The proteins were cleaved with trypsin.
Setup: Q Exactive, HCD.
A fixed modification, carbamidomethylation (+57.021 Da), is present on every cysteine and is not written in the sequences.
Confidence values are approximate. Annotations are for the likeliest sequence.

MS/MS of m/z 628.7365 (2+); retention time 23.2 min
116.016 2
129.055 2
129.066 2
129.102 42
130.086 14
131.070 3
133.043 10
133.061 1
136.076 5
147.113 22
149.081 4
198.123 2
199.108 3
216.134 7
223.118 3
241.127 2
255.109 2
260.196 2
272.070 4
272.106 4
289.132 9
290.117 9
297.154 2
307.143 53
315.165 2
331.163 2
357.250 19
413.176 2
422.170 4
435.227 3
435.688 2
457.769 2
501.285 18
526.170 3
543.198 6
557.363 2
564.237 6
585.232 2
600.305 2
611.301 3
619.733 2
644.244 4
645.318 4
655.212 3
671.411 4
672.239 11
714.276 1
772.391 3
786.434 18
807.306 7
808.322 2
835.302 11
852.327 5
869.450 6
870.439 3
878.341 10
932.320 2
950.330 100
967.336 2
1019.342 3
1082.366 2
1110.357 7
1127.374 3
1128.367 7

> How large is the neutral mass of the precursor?
M = (m/z − 1.00728) × 2 = 1255.458 Da.

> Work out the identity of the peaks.
147.11 y1 +K; 307.14 y2 +C; 422.17 y3 +D; 585.23 y4 +Y; 714.28 y5 +E; 435.69 y6 2+ +R; 272.07 b2 +[Gln->pyro-Glu]-QC; 543.20 b4 +DR; 672.24 b5 +E; 835.30 b6 +Y; 950.33 b7 +D; 1110.36 b8 +C; 129.10 y1-H2O; 130.09 y1-NH3; 289.13 y2-H2O; 290.12 y2-NH3; 526.17 b4-NH3; 655.21 b5-NH3; 932.32 b7-H2O; 644.24 a5; 807.31 a6; 1082.37 a8; 619.73 prec-H2O 2+; 564.24 int DREY; 133.04 imm. C(cam); 136.08 imm. Y

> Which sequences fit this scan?
[Gln->pyro-Glu]-QCDREYDCK (prob. 99%)

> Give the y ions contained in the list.
y1, y2, y3, y4, y5 and y6.